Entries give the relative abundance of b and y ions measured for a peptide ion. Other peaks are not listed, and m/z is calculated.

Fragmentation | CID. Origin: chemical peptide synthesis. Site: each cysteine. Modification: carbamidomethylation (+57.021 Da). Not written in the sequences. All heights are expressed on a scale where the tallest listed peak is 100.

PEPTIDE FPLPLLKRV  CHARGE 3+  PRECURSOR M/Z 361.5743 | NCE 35
[
{118.086, 1%} y1
{201.645, 1%} y3^2
{245.128, 3%} b2
{258.187, 1%} y4^2
{274.187, 1%} y2
{314.729, 1%} y5^2
{358.213, 1%} b3
{363.255, 7%} y6^2
{402.282, 2%} y3
{405.268, 1%} b7^2
{419.797, 42%} y7^2
{455.265, 1%} b4
{468.324, 100%} y8^2
{483.318, 1%} b8^2
{515.366, 3%} y4
{568.349, 1%} b5
{628.450, 1%} y5
{681.433, 1%} b6
{725.503, 6%} y6
{809.528, 1%} b7
{838.587, 1%} y7
]

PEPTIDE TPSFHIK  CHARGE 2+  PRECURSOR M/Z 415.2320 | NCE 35
[
{147.113, 5%} y1
{199.108, 16%} b2
{260.197, 8%} y2
{286.140, 2%} b3
{316.182, 18%} y5^2
{342.179, 1%} b6^2
{364.708, 100%} y6^2
{397.256, 15%} y3
{433.208, 1%} b4
{544.324, 7%} y4
{570.267, 6%} b5
{631.356, 46%} y5
{683.351, 14%} b6
{728.409, 8%} y6
]

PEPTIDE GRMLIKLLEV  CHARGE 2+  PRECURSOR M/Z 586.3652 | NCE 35
[
{214.130, 1%} b2
{247.129, 2%} y2
{286.173, 1%} b5^2
{301.200, 1%} y5^2
{345.170, 1%} b3
{350.220, 1%} b6^2
{360.213, 4%} y3
{406.762, 7%} b7^2
{414.284, 1%} y7^2
{458.254, 5%} b4
{463.304, 13%} b8^2
{479.804, 2%} y8^2
{527.826, 30%} b9^2
{557.854, 100%} y9^2
{571.338, 36%} b5
{601.392, 3%} y5
{699.433, 14%} b6
{714.476, 1%} y6
{812.518, 14%} b7
{827.560, 1%} y7
{925.602, 13%} b8
{958.601, 2%} y8
{1054.644, 1%} b9
{1114.702, 1%} y9
]

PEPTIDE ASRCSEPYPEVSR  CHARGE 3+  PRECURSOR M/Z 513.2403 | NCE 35
[
{158.092, 1%} b3^2
{159.076, 2%} b2
{175.119, 2%} y1
{181.113, 1%} y3^2
{238.108, 1%} b4^2
{245.635, 1%} y4^2
{262.151, 3%} y2
{281.624, 1%} b5^2
{294.161, 76%} y5^2
{315.178, 1%} b3
{346.145, 11%} b6^2
{361.219, 8%} y3
{375.693, 1%} y6^2
{394.671, 16%} b7^2
{424.219, 44%} y7^2
{475.208, 3%} b4
{476.203, 84%} b8^2
{488.740, 2%} y8^2
{490.262, 14%} y4
{524.729, 2%} b9^2
{532.256, 1%} y9^2
{562.240, 2%} b5
{587.315, 100%} y5
{589.251, 6%} b10^2
{612.272, 1%} y10^2
{638.785, 1%} b11^2
{682.301, 1%} b12^2
{690.322, 1%} y11^2
{691.283, 35%} b6
{733.838, 1%} y12^2
{750.378, 4%} y6
{788.336, 2%} b7
{847.431, 13%} y7
{951.399, 26%} b8
{976.473, 1%} y8
{1063.505, 1%} y9
{1177.494, 1%} b10
]

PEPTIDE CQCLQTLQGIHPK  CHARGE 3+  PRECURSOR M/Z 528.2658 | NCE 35
[
{191.116, 1%} y3^2
{244.166, 22%} y2
{276.169, 5%} y5^2
{289.096, 9%} b2
{340.198, 10%} y6^2
{381.224, 11%} y3
{396.740, 31%} y7^2
{447.264, 13%} y8^2
{449.127, 11%} b3
{494.309, 11%} y4
{511.293, 45%} y9^2
{551.330, 70%} y5
{562.211, 12%} b4
{567.835, 11%} y10^2
{647.850, 58%} y11^2
{670.316, 46%} b11^2
{679.389, 100%} y6
{690.270, 20%} b5
{711.880, 7%} y12^2
{791.317, 32%} b6
{792.473, 26%} y7
{893.520, 10%} y8
{904.402, 6%} b7
{1021.579, 1%} y9
{1032.460, 1%} b8
{1089.482, 1%} b9
{1134.663, 1%} y10
{1202.566, 1%} b10
]

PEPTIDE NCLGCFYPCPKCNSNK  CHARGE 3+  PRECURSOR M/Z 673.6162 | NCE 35
[
{261.156, 1%} y2
{275.081, 12%} b2
{348.188, 1%} y3
{375.682, 1%} y6^2
{388.165, 11%} b3
{424.208, 1%} y7^2
{445.186, 2%} b4
{462.231, 1%} y4
{504.223, 2%} y8^2
{552.750, 14%} y9^2
{605.217, 2%} b5
{622.261, 1%} y5
{634.282, 11%} y10^2
{699.294, 1%} b11^2
{707.816, 14%} y11^2
{750.356, 1%} y6
{752.285, 1%} b6
{779.309, 1%} b12^2
{787.831, 16%} y12^2
{816.342, 100%} y13^2
{836.330, 1%} b13^2
{847.409, 2%} y7
{915.349, 2%} b7
{936.868, 1%} b15^2
{952.899, 2%} y15^2
{1007.440, 1%} y8
{1012.402, 1%} b8
{1104.492, 2%} y9
{1172.432, 1%} b9
{1267.556, 1%} y10
{1397.580, 1%} b11
{1744.760, 1%} y14
]

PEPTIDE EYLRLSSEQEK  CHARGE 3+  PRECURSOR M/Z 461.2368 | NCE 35
[
{147.113, 1%} y1
{267.132, 1%} y4^2
{276.155, 3%} y2
{293.113, 1%} b2
{310.648, 15%} y5^2
{338.195, 1%} b5^2
{354.164, 7%} y6^2
{381.711, 1%} b6^2
{404.214, 6%} y3
{406.197, 1%} b3
{410.706, 4%} y7^2
{425.227, 1%} b7^2
{488.757, 42%} y8^2
{489.748, 2%} b8^2
{533.257, 16%} y4
{545.299, 20%} y9^2
{553.777, 1%} b9^2
{562.298, 1%} b4
{620.289, 100%} y5
{626.830, 1%} y10^2
{675.382, 1%} b5
{707.321, 16%} y6
{762.414, 1%} b6
{820.405, 3%} y7
{978.489, 1%} b8
{1089.590, 1%} y9
]